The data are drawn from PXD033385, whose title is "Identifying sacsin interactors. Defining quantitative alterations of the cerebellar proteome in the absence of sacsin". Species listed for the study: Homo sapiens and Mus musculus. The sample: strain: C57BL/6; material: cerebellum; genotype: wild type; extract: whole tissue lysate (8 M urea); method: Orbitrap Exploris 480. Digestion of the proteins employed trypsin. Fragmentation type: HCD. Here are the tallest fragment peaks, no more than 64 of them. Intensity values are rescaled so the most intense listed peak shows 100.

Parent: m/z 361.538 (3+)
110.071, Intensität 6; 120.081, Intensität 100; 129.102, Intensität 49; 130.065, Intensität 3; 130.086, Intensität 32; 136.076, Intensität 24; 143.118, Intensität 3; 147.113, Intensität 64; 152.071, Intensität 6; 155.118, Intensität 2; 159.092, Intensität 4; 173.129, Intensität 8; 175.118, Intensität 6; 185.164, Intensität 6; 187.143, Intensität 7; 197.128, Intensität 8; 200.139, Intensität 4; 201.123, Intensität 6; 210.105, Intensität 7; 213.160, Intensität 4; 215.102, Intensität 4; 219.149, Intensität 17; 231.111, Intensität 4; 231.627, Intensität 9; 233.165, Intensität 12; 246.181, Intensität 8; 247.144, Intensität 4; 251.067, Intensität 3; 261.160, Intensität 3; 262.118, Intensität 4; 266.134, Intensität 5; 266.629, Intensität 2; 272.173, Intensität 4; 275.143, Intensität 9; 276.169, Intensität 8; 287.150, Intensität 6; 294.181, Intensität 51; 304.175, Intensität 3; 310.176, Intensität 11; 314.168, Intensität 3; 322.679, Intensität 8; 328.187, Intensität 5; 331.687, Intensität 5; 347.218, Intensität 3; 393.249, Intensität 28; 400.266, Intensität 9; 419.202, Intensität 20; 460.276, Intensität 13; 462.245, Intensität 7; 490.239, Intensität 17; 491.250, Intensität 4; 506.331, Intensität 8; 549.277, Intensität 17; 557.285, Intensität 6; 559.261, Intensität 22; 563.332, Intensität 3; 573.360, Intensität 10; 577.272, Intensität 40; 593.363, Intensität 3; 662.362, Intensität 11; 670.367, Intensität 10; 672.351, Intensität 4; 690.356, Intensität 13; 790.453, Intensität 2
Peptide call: FRDASLVFK 99%
Formula: C51H79N13O13; Matched intensity: 71%
Ion assignments: 120.081 is Imm-F, 147.113 is y(1), 294.181 is y(2), 129.102 is y(1)-H2O, 577.272 is b(5), 130.086 is y(1)-NH3, 393.249 is y(3), 559.261 is b(5)-H2O, 419.202 is b(3), 490.239 is b(4), 549.277 is a(5), 219.149 is VF-CO internal, 690.356 is b(6), 662.362 is a(6), 173.129 is SL-CO internal, 276.169 is y(2)-H2O, 506.331 is y(4), 197.128 is y(3)²⁺, 462.245 is a(4), 210.105 is b(3)²⁺, 201.123 is SL internal, 287.150 is b(2)-NH3, 185.164 is LV-CO internal, 672.351 is b(6)-H2O, 213.160 is LV internal, 247.144 is VF internal, 304.175 is b(2), 593.363 is y(5)